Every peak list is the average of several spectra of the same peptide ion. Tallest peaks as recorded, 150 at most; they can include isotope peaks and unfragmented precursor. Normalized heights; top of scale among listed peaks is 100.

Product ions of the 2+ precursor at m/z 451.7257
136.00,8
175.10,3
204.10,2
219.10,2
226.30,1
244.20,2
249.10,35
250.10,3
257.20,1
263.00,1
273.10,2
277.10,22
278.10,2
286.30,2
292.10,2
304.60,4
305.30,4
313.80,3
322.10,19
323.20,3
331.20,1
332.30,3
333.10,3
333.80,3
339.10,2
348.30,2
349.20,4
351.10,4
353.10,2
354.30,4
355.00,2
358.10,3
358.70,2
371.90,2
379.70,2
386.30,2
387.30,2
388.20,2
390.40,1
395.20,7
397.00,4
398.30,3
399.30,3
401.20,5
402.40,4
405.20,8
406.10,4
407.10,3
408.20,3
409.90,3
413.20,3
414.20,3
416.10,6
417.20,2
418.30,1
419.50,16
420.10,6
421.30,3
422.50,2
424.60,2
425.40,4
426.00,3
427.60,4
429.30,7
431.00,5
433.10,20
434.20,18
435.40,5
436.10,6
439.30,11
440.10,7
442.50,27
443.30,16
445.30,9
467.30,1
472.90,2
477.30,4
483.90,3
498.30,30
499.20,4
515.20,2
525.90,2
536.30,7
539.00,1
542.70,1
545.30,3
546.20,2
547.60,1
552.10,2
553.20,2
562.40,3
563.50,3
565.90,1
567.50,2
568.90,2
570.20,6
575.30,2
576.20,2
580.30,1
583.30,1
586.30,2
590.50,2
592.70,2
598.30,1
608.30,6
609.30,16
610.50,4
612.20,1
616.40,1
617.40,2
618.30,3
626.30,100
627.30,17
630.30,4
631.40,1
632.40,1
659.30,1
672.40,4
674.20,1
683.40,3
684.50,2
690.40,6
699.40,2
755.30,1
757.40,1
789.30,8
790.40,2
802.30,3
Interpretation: LYQFM(+15.99)GK
Match probability: 98%
Mods: oxidation on M5
Calculated monoisotopic mass: 901.4368 Da
Explained intensity: 42%
Backbone bonds with an ion: 5 of 6
Species: Schizosaccharomyces pombe
Peak assignments:
immonium Y	136.00
y2	204.10
a2	249.10
b2	277.10
y3-H2O	333.10
y3	351.10
b3-NH3	388.20
b3	405.20
parent-H2O(2+)	442.50
y4	498.30
y4 isotope	499.20
y5-NH3	609.30
y5	626.30
y5 isotope	627.30
b5	699.40
y6	789.30
y6 isotope	790.40

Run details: The sample derives from Schizosaccharomyces pombe. For these spectra the fragmentation method was CID. Expect fragment mass errors of up to 0.5 m/z.